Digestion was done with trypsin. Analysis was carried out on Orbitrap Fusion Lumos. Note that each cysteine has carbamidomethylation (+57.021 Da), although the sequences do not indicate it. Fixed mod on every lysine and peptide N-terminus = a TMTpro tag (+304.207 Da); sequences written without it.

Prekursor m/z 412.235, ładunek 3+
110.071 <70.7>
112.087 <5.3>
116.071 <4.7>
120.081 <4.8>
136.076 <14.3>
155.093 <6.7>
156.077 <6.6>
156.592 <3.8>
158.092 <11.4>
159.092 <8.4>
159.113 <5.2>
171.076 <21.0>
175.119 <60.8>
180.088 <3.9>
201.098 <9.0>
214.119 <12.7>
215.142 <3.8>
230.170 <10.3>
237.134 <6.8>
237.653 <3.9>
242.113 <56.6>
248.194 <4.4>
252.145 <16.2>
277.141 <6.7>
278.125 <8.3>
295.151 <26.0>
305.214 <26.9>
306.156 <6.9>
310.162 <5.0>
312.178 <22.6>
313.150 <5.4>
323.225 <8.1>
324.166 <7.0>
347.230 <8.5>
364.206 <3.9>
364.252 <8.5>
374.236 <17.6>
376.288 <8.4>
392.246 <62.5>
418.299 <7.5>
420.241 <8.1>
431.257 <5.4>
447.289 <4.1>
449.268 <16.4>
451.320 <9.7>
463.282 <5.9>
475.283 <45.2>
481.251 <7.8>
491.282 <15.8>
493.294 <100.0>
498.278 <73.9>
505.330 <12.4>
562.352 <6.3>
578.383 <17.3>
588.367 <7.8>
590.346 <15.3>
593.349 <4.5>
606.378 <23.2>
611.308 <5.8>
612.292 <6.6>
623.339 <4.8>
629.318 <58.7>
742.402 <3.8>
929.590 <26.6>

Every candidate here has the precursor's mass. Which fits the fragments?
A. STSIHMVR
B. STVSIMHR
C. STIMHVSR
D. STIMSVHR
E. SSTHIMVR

The answer is D, STIMSVHR. b and y ions matched to peaks: 5 for A, 6 for B, 7 for C, 9 for D and 3 for E.

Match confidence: 99%
Fragment ions: 175.119 [y1], 312.178 [y2], 156.592 [y2^2], 498.278 [y4], 629.318 [y5], 742.402 [y6], 392.246 [b1], 493.294 [b2], 606.378 [b3], 158.092 [y1-NH3], 295.151 [y2-NH3], 481.251 [y4-NH3], 611.308 [y5-H2O], 612.292 [y5-NH3], 306.156 [y5-H2O^2], 475.283 [b2-H2O], 588.367 [b3-H2O], 364.252 [a1], 578.383 [a3], 237.134 [internal VH], 324.166 [internal SVH], 110.071 [imm H], 112.087 [imm R-NH3], 305.214 [cleaved tag]